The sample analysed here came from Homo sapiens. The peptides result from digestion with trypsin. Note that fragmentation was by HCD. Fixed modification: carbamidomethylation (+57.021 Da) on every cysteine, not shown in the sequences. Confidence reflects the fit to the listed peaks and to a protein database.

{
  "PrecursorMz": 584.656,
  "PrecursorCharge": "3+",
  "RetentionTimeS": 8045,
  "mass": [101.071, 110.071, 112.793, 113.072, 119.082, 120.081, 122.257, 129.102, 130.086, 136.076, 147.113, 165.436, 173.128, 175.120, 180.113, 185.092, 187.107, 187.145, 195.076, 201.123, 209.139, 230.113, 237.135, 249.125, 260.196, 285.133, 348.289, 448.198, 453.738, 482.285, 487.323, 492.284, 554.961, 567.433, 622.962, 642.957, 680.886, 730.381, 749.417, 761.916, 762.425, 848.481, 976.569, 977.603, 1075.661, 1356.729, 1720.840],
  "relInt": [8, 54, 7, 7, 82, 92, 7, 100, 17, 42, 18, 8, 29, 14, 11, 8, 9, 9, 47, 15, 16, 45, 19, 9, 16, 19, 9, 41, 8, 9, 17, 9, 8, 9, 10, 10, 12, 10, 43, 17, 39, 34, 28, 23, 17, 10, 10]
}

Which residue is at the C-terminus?
Lysine, K.

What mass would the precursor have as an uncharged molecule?
1750.946 Da; that is (m/z − 1.00728) times 3.

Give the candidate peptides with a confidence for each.
1. TQYFHVKVFDINLK (prob. 99%)

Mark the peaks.
y1-H2O 129.102
imm. F 120.081
imm. H 110.071
b2 230.113
y6 749.417
imm. Y 136.076
int YFH 448.198
y7 848.481
y8 976.569
int HV 237.135
int FH 285.133
y1 147.113
y9 1075.661
y12++ 761.916
y4 487.323
y1-NH3 130.086
y2 260.196
int HV-CO 209.139
imm. Q 101.071